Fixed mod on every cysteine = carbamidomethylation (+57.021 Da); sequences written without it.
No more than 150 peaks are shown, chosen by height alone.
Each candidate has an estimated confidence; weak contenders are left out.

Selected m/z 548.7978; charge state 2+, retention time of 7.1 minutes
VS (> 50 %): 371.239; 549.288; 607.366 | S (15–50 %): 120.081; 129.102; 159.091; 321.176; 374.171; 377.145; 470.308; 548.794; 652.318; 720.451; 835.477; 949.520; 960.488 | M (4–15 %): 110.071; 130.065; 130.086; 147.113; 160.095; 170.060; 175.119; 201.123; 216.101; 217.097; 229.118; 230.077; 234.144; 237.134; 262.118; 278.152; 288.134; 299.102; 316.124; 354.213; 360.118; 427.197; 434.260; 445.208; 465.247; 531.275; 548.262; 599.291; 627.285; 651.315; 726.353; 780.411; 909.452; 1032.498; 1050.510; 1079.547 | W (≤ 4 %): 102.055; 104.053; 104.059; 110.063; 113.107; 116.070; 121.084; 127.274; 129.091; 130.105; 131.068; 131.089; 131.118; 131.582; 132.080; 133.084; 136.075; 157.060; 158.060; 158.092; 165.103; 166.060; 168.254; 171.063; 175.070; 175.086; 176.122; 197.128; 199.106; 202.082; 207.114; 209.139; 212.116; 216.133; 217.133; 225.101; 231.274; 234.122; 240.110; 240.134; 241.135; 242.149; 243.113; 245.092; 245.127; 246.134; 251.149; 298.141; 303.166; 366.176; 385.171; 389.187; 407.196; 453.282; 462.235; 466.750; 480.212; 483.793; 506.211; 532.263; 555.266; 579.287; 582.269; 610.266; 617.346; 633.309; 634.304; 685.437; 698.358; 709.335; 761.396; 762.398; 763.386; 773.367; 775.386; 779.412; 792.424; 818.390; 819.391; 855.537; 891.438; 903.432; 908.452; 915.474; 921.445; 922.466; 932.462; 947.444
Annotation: 175.12 y1 | 371.24 y3 | 470.31 y4 | 607.37 y5 | 720.45 y6 | 835.48 y7 | 949.52 y8 | 262.12 b2 | 377.15 b3 | 627.29 b5 | 726.35 b6 | 158.09 y1-NH3 | 354.21 y3-NH3 | 453.28 y4-NH3 | 466.75 y8-NH3^2+ | 245.09 b2-NH3 | 360.12 b3-NH3 | 610.27 b5-NH3 | 709.34 b6-NH3 | 234.12 a2 | 599.29 a5 | 698.36 a6 | 548.79 prec^2+ | 197.13 VP internal | 201.12 DI-CO internal | 202.08 ND-CO internal | 209.14 HV-CO internal | 229.12 DI internal | 230.08 ND internal | 237.13 HV internal | 251.15 IH internal | 366.18 DIH internal | 465.25 DIHV internal | 110.07 imm H | 120.08 imm F | 121.08 imm F isotope | 176.12 y1 isotope
Rank 1: FNDIHVPVR 99%
Mods: none
Calculated monoisotopic mass: 1095.5825 Da
Error: -1.3 ppm
Intensity explained: 50%
Measured neutral mass: 1095.581 Da
Residues the ladder does not order: P7-V8

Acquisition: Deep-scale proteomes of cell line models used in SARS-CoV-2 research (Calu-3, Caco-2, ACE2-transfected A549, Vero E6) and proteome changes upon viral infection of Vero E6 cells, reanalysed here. Protease: trypsin. Acquisition instrument: Orbitrap Fusion Lumos.